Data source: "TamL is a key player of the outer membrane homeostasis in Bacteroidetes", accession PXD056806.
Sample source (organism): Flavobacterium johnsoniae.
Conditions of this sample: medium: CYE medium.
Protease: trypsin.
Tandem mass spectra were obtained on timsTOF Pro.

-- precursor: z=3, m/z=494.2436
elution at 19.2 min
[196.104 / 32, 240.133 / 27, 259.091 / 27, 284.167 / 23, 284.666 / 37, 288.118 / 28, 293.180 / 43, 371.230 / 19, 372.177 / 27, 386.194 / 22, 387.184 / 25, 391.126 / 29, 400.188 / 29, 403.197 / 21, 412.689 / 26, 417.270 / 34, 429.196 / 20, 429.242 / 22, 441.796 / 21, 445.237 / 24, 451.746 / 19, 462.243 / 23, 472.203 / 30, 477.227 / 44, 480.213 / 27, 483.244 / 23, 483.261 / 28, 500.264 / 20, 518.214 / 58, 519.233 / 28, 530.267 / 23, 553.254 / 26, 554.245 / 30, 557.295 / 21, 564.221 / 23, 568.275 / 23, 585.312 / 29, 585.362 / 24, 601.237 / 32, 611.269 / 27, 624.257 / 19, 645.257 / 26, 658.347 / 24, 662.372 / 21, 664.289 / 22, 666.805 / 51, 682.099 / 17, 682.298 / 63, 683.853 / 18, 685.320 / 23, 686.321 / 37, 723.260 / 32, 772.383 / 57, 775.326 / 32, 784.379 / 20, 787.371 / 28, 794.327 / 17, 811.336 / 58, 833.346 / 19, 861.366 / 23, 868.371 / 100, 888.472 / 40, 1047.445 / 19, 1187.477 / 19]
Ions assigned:
553.254 y4
682.298 y5 +E
811.336 y6 +E
868.371 y7 +G
371.230 b3 +IKE
500.264 b4 +E
664.289 y5-H2O
794.327 y6-NH3
611.269 y10-H2O^2
483.244 b4-NH3
387.184 internal KEE
429.196 internal EELG
First choice: IKEELGEENYEK
Probability: 0.50
Could also be: IKEEIGEENYEK (0.50)
Leucine and isoleucine cannot be told apart here.
Neutral mass: 1479.709 Da